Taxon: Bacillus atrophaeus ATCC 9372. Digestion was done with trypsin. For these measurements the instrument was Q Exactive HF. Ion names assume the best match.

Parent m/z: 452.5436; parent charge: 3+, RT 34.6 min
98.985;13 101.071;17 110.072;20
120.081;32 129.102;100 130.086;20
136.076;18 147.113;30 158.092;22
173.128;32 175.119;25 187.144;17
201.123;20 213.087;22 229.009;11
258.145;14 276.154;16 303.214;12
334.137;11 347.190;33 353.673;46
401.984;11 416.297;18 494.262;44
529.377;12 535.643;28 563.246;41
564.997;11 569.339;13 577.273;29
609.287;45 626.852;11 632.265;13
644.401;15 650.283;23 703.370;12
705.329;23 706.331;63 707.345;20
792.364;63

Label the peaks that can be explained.
147.113 [y(1)], 276.154 [y(2)], 347.190 [y(3)], 494.262 [y(4)], 609.287 [y(5)], 706.331 [y(6)], 353.673 [y(6)^2], 563.246 [b(5)], 650.283 [b(6)], 129.102 [y(1)-18], 130.086 [y(1)-17], 258.145 [y(2)-18], 632.265 [b(6)-18], 213.087 [PD internal], 334.137 [DFA internal], 120.081 [imm. F]

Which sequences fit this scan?
KTMSDSPDFAEK
Posterior probability: 0.99

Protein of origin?
Transcription termination factor Rho (rho, A0ABM5M231), residues 384 to 395.

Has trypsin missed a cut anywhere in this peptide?
missed=1; after K1.

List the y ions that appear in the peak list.
y1, y2, y3, y4, y5 and y6.